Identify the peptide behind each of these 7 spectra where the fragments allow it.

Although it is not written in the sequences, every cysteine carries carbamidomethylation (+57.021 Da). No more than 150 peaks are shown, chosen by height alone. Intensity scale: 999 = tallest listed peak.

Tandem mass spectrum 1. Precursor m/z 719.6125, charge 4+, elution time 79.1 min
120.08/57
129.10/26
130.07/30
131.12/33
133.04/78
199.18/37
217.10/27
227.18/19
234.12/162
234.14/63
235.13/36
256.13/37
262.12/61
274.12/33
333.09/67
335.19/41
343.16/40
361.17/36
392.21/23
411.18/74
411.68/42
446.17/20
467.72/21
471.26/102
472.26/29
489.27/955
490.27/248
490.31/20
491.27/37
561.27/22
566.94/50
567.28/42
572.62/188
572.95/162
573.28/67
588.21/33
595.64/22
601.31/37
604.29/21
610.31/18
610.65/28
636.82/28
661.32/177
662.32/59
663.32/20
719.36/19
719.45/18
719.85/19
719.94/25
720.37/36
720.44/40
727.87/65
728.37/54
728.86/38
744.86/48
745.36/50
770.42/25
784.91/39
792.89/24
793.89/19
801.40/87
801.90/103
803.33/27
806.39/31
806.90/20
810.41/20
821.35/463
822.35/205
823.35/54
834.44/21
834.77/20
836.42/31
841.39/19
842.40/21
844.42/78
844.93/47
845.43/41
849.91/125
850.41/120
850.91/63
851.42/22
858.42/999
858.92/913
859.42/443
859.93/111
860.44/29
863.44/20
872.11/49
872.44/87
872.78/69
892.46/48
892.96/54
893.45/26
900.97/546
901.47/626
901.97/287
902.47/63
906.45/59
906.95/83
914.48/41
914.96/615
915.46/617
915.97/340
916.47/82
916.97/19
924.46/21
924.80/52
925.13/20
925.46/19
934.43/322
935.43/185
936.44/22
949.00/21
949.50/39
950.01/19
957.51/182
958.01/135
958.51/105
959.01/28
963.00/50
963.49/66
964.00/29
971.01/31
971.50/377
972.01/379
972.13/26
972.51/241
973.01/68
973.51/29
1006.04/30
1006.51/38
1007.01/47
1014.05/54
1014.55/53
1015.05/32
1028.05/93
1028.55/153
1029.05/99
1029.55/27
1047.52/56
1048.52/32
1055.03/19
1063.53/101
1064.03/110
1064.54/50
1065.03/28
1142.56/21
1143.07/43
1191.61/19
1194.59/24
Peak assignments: y2 +SK = 234.14; y3 +T = 335.19; y4 +G = 392.21; y5 +P = 489.27; y6 +D = 604.29; y7 +G = 661.32; y8 +C = 821.35; y8++ = 411.18; y9 +L = 934.43; y9++ = 467.72; y10 +L = 1047.52; y22+++ = 810.41; y24+++ +NA = 872.11; b2 +NF = 262.12; b11++ = 636.82; b13++ +SE = 744.86; b14++ +I = 801.40; b15++ +N = 858.42; b15+++ = 572.62; b16++ +I = 914.96; b16+++ = 610.31; b17++ +L = 971.50; b18++ +L = 1028.05; y1-H2O = 129.10; y5-H2O = 471.26; y8-H2O = 803.33; b14-NH3++ = 792.89; b15-NH3++ = 849.91; b16-NH3++ = 906.45; b17-NH3++ = 963.00; a2 = 234.12; internal-IL-CO = 199.18; internal-IL = 227.18; internal-PGT = 256.13; internal-LC = 274.12; internal-CGD = 333.09; internal-PGTS = 343.16; internal-LCGD = 446.17; imm. F = 120.08; imm. C(cam) = 133.04; a2 M+1 = 235.13; y8++ M+1 = 411.68; y5-H2O M+1 = 472.26; y5 M+1 = 490.27; y5 M+2 = 491.27; b15+++ M+1 = 572.95; b15+++ M+2 = 573.28; b16+++ M+1 = 610.65; y7 M+1 = 662.32; y7 M+2 = 663.32; b13++ M+1 = 745.36; b14++ M+1 = 801.90; y8 M+1 = 822.35; y8 M+2 = 823.35; b15-NH3++ M+1 = 850.41; b15-NH3++ M+2 = 850.91; b15-NH3++ M+3 = 851.42; b15++ M+1 = 858.92; b15++ M+2 = 859.42; b15++ M+3 = 859.93; y24+++ M+1 = 872.44; y24+++ M+2 = 872.78; b16-NH3++ M+1 = 906.95; b16++ M+1 = 915.46; b16++ M+2 = 915.97; b16++ M+3 = 916.47; y9 M+1 = 935.43; y9 M+2 = 936.44; b17-NH3++ M+1 = 963.49; b17-NH3++ M+2 = 964.00; b17++ M+1 = 972.01; b17++ M+2 = 972.51; b17++ M+3 = 973.01; b18++ M+1 = 1028.55; b18++ M+2 = 1029.05; b18++ M+3 = 1029.55; y10 M+1 = 1048.52
Possible sequences:
1) NFNAAGRTHFRSEINILLCGDPGTSK, 99%

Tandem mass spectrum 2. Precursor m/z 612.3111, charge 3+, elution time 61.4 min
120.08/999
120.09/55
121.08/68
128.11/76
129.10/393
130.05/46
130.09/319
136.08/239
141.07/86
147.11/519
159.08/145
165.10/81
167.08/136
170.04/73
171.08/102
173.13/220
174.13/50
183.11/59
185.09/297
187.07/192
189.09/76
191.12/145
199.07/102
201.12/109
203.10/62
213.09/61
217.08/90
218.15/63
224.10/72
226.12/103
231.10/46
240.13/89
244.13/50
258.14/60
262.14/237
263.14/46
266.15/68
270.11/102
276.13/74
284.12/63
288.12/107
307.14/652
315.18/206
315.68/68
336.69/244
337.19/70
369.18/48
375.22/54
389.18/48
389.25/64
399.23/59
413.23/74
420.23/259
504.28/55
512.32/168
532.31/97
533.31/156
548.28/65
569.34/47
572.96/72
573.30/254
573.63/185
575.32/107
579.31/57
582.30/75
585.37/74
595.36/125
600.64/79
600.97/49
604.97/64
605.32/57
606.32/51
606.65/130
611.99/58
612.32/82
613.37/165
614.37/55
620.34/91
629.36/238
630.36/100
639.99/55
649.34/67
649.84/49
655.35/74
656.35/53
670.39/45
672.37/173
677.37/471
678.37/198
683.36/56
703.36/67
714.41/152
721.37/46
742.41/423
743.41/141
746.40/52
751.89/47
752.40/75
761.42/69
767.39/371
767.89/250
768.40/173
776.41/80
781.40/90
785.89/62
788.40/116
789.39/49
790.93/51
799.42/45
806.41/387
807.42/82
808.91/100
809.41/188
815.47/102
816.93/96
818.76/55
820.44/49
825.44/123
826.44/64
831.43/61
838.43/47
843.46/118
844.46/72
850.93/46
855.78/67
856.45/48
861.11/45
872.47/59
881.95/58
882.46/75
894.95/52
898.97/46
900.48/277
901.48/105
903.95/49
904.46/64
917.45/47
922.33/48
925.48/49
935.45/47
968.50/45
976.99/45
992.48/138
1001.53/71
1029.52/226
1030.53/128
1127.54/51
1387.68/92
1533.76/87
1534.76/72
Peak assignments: y1 +K = 147.11; y2 +C = 307.14; y3 +I = 420.23; y4 +L = 533.31; y5 +S = 620.34; y6 +G = 677.37; y7 +E = 806.41; y8 +E = 935.45; y9 +G = 992.48; b3 +ERL = 399.23; b4 +L = 512.32; b6 +TE = 742.41; b7 +T = 843.46; b8 +G = 900.48; b9 +E = 1029.52; y1-H2O = 129.10; y1-NH3 = 130.09; y7-H2O = 788.40; y8-H2O = 917.45; b3-H2O++ = 191.12; b5-H2O = 595.36; b7-H2O = 825.44; b7-H2O++ = 413.23; b8-H2O = 882.46; a6 = 714.41; a7 = 815.47; a9 = 1001.53; internal-GSL-H2O = 240.13; internal-GSL = 258.14; internal-ETG-H2O = 270.11; internal-ETG = 288.12; y6 M+1 = 678.37; b6 M+1 = 743.41; y7 M+1 = 807.42; b7 M+1 = 844.46; b8 M+1 = 901.48; b9 M+1 = 1030.53
Possible sequences:
1) ERLLTETGEEGSLICK, 99%

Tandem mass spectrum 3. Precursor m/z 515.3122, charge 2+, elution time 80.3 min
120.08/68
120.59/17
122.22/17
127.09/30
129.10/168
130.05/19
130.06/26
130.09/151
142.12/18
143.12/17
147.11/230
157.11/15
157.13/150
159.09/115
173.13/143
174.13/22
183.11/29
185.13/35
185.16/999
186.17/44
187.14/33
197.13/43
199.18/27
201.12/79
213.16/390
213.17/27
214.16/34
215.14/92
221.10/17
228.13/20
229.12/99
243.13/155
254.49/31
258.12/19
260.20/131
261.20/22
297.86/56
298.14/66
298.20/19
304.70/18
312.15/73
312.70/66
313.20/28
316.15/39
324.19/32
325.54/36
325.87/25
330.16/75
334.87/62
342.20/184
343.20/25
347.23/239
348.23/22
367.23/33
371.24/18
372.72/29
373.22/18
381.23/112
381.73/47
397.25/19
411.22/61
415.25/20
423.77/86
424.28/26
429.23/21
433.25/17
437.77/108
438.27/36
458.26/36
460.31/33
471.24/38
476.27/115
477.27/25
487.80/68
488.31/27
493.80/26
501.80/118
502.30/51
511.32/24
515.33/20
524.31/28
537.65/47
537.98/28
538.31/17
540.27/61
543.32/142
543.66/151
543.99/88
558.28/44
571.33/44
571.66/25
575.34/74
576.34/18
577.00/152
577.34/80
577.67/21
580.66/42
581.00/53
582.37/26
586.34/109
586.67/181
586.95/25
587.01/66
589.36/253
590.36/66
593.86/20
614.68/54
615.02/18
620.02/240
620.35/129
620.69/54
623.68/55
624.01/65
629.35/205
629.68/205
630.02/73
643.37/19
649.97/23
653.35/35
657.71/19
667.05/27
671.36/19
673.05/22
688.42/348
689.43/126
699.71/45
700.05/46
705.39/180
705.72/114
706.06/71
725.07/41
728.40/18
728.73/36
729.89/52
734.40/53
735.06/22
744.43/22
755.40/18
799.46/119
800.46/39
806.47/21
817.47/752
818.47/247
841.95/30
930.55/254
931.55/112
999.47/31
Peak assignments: y1 +K = 147.11; y2 +I = 260.20; y3 +S = 347.23; y4 +E = 476.27; y5 +L = 589.36; y6 +V = 688.42; y7 +E = 817.47; y8 +L = 930.55; b2 +VL = 213.16; b3 +E = 342.20; y1-H2O = 129.10; y1-NH3 = 130.09; y4-H2O = 458.26; y7-H2O = 799.46; b3-H2O = 324.19; a2 = 185.16; internal-SI-CO = 173.13; internal-SI-H2O = 183.11; internal-SI = 201.12; internal-LE-CO = 215.14; internal-EV = 229.12; internal-LE = 243.13; internal-LES-H2O = 312.15; internal-LES = 330.16; internal-VLES = 429.23; internal-EVLE = 471.24; internal-SI-CO M+1 = 174.13; a2 M+1 = 186.17; b2 M+1 = 214.16; y2 M+1 = 261.20; b3 M+1 = 343.20; y3 M+1 = 348.23; y4 M+1 = 477.27; y5 M+1 = 590.36; y6 M+1 = 689.43; y7-H2O M+1 = 800.46; y7 M+1 = 818.47; y8 M+1 = 931.55
Possible sequences:
1) VLEVLESIK, 99%

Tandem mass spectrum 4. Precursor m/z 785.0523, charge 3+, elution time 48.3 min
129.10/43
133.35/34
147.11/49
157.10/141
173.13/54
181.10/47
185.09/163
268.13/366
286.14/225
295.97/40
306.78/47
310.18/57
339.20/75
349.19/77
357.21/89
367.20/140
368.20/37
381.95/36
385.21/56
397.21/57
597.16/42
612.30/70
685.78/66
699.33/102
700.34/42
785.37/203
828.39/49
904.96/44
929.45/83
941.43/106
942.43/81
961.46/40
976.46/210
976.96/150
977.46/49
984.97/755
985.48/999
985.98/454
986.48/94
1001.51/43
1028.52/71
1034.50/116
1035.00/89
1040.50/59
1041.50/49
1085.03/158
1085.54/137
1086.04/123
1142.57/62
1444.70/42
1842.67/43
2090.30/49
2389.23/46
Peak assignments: y1 +K = 147.11; y2 +Y = 310.18; y3 +S = 397.21; y5 +SQ = 612.30; y6 +S = 699.33; y8 +NQ = 941.43; y9 +V = 1040.50; y17++ = 984.97; y18++ +V = 1034.50; y19++ +T = 1085.03; b2 +SP = 185.09; b3 +T = 286.14; b4 +V = 385.21; y1-H2O = 129.10; y17-NH3++ = 976.46; b3-H2O = 268.13; b4-H2O = 367.20; a2 = 157.10; a4 = 357.21; b4-H2O M+1 = 368.20; y6 M+1 = 700.34; y8 M+1 = 942.43; y17-NH3++ M+1 = 976.96; y17-NH3++ M+2 = 977.46; y17++ M+1 = 985.48; y17++ M+2 = 985.98; y17++ M+3 = 986.48; y18++ M+1 = 1035.00; y9 M+1 = 1041.50; y19++ M+1 = 1085.54; y19++ M+2 = 1086.04
Possible sequences:
1) SPTVPTRPEGYQVNQSSQSYK, 99%

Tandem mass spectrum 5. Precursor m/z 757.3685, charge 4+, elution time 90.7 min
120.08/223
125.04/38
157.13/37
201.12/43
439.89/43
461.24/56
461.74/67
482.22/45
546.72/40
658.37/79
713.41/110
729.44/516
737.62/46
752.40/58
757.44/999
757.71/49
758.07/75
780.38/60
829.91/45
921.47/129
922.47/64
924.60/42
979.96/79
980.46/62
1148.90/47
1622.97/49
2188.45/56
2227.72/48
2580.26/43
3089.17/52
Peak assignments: y9 = 921.47; y9++ = 461.24; b5 = 482.22; b15++ = 780.38; b16++ +V = 829.91; b19++ +NEG = 979.96; imm. F = 120.08; y9 M+1 = 922.47; b19++ M+1 = 980.46
Possible sequences:
1) MAAAHLEAPWHTVSGVNEGFPSFSSAPTK, 60%

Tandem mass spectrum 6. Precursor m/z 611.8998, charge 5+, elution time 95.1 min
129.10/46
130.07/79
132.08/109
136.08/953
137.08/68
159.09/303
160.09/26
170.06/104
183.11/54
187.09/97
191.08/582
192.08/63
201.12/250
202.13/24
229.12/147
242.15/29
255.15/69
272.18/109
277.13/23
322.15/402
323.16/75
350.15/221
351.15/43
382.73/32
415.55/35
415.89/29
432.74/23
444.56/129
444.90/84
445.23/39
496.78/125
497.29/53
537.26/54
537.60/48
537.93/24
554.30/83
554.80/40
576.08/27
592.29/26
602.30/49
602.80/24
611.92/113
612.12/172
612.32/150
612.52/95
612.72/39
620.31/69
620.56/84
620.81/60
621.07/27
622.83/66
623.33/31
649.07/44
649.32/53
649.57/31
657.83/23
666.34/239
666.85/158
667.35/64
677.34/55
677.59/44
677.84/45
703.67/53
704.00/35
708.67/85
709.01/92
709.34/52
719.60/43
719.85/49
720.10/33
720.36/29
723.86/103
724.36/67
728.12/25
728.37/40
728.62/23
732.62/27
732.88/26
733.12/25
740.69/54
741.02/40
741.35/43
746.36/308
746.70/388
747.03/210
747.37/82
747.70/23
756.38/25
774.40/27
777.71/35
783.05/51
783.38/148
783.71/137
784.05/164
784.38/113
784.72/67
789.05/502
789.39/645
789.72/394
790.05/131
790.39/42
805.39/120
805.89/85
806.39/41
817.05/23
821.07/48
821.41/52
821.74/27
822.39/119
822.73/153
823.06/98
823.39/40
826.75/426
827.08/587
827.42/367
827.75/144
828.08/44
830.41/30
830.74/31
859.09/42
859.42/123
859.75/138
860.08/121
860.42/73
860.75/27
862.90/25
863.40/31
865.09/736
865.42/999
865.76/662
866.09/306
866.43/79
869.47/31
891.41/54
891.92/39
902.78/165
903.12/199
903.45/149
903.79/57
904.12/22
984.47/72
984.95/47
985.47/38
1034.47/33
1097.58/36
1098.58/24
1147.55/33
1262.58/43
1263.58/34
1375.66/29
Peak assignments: y6++ = 382.73; y8++ +VE = 496.78; y9++ +D = 554.30; y10++ +H = 622.83; y10+++ = 415.55; y11+++ +S = 444.56; y13+++ +YD = 537.26; y15++ +GD = 891.41; y17+++ +RW = 708.67; y18+++ +L = 746.36; y19+++ +Q = 789.05; y20+++ +I = 826.75; y21+++ +D = 865.09; y22+++ +L = 902.78; b2 +YW = 350.15; b10++ = 666.34; b11++ +D = 723.86; b12++ +Y = 805.39; b13++ +D = 862.90; y1-H2O = 129.10; y2-NH3 = 201.12; b10-NH3++ = 657.83; a2 = 322.15; internal-LD = 229.12; internal-IQ = 242.15; imm. Y = 136.08; imm. W = 159.09; imm. Y M+1 = 137.08; imm. W M+1 = 160.09; y2-NH3 M+1 = 202.13; a2 M+1 = 323.16; b2 M+1 = 351.15; y10+++ M+1 = 415.89; y11+++ M+1 = 444.90; y11+++ M+2 = 445.23; y8++ M+1 = 497.29; y13+++ M+1 = 537.60; y13+++ M+2 = 537.93; y9++ M+1 = 554.80; y10++ M+1 = 623.33; b10++ M+1 = 666.85; b10++ M+2 = 667.35; y17+++ M+1 = 709.01; y17+++ M+2 = 709.34; b11++ M+1 = 724.36; y18+++ M+1 = 746.70; y18+++ M+2 = 747.03; y18+++ M+3 = 747.37; y19+++ M+1 = 789.39; y19+++ M+2 = 789.72; y19+++ M+3 = 790.05; b12++ M+1 = 805.89; b12++ M+2 = 806.39; y20+++ M+1 = 827.08; y20+++ M+2 = 827.42; y20+++ M+3 = 827.75; b13++ M+1 = 863.40; y21+++ M+1 = 865.42; y21+++ M+2 = 865.76; y21+++ M+3 = 866.09; y15++ M+1 = 891.92; y22+++ M+1 = 903.12; y22+++ M+2 = 903.45; y22+++ M+3 = 903.79
Possible sequences:
1) YWLDIQLRWGDYDSHDVERYARAK, 99%

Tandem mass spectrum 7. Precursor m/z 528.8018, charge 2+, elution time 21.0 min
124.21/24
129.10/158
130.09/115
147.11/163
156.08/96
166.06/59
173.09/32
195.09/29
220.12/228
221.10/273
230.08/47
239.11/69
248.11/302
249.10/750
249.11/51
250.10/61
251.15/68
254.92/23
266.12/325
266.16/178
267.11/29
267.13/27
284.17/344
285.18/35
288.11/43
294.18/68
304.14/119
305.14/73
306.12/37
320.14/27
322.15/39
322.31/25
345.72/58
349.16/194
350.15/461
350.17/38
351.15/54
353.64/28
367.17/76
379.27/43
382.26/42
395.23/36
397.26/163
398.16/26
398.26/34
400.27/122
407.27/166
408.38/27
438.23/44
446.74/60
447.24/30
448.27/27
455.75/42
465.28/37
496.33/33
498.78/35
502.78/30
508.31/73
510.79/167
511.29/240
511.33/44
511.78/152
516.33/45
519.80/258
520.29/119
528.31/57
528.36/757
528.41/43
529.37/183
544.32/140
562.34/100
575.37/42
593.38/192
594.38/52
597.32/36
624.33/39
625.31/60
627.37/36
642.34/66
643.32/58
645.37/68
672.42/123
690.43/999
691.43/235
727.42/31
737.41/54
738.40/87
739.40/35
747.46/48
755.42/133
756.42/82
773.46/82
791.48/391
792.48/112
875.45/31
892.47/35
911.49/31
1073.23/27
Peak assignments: y1 +K = 147.11; y2 +H = 284.17; y3 +L = 397.26; y4 +V = 496.33; y5 +P = 593.38; y6 +P = 690.43; y6++ = 345.72; y7 +T = 791.48; b2 +QH = 266.12; b3 +T = 367.17; b8++ = 455.75; y1-H2O = 129.10; y1-NH3 = 130.09; y2-H2O = 266.16; y7-H2O = 773.46; b2-H2O = 248.11; b2-NH3 = 249.10; b3-H2O = 349.16; b3-NH3 = 350.15; b6-H2O = 642.34; b6-NH3 = 643.32; b7-H2O = 755.42; b8-H2O = 892.47; b8-H2O++ = 446.74; b8-NH3++ = 447.24; p-H2O++ = 519.80; p-NH3++ = 520.29; internal-HT-H2O = 221.10; internal-HT = 239.11; internal-LH = 251.15; internal-PPV = 294.18; internal-TPPV = 395.23; internal-PPVL = 407.27; internal-PPVLH = 544.32; b2-H2O M+1 = 249.11; b2-NH3 M+1 = 250.10; b2 M+1 = 267.13; y2 M+1 = 285.18; b3-NH3 M+1 = 351.15; y3 M+1 = 398.26; y5 M+1 = 594.38; y6 M+1 = 691.43; b7-H2O M+1 = 756.42; y7 M+1 = 792.48
Possible sequences:
1) QHTPPVLHK, 99%

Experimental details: The sample was prepared from Trichoplusia ni. Digestion of the proteins employed trypsin. The instrument in this experiment was Orbitrap Exploris 480; ions were fragmented by HCD.